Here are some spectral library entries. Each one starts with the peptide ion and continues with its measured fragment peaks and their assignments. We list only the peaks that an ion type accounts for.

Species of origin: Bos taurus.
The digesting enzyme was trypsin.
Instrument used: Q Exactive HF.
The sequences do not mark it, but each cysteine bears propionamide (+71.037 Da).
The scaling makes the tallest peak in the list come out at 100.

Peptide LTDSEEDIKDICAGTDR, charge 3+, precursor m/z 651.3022
(175.118 24) [y1]
(187.144 72) [a2]
(189.087 6) [int(TD-CO)]
(197.128 12) [b2-H2O]
(199.072 7) [int(TD-H2O)]
(215.139 37) [b2]
(217.081 14) [int(TD)]
(304.114 7) [int(TDS)]
(312.154 15) [b3-H2O]
(330.167 6) [b3]
(357.214 6) [int(DIK)]
(374.119 8) [int(EED)]
(391.193 6) [y3]
(448.215 26) [y4]
(461.150 13) [int(DSEE)]
(519.252 36) [y5]
(525.256 22) [y9(2+)]
(581.798 24) [y10(2+)]
(639.310 8) [y11(2+)]
(693.296 61) [y6]
(694.826 5) [y12-H2O(2+)]
(695.315 10) [y12-NH3(2+)]
(703.831 26) [y12(2+)]
(768.352 15) [y13(2+)]
(790.306 6) [b7]
(802.868 6) [y14-H2O(2+)]
(806.383 27) [y7]
(811.868 47) [y14(2+)]
(869.380 100) [y15(2+)]
(910.900 10) [y16-H2O(2+)]
(919.904 66) [y16(2+)]
(1049.502 41) [y9]
(1162.585 17) [y10]
(1277.606 9) [y11]
Posterior probability: 99%